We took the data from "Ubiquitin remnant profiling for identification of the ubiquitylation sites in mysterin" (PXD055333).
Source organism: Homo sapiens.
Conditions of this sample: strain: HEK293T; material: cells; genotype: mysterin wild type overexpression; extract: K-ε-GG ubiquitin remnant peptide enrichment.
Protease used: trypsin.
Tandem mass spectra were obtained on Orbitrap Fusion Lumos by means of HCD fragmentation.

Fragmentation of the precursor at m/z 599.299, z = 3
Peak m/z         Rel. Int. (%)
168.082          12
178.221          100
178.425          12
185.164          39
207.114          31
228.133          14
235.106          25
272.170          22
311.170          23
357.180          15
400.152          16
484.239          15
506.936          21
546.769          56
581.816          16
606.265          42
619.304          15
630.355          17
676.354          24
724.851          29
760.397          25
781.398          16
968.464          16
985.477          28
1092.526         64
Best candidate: YAILNEPFK[+114.0429]GEMNR - 90%
Formula: C79H122N22O24S | Monoisotopic mass: 1794.8723 Da | Bonds covered: 4 of 13 | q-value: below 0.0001 | From protein: Chromodomain-helicase-DNA-binding protein 4 (CHD4, Q14839) | Location: 1758-1771 | Taxon: Homo sapiens | Neutral mass: 1794.875 Da | Order not shown by the fragments: Y1-A2, L4-E6, P7-K9, G10-R14
Ions assigned:
| m/z | ion |
|---|---|
| 207.114 | a2 |
| 235.106 | b2 |
| 546.769 | y8^2 |
| 606.265 | y5 |
| 724.851 | y11^2 |
| 781.398 | y12^2 |
| 1092.526 | y8 |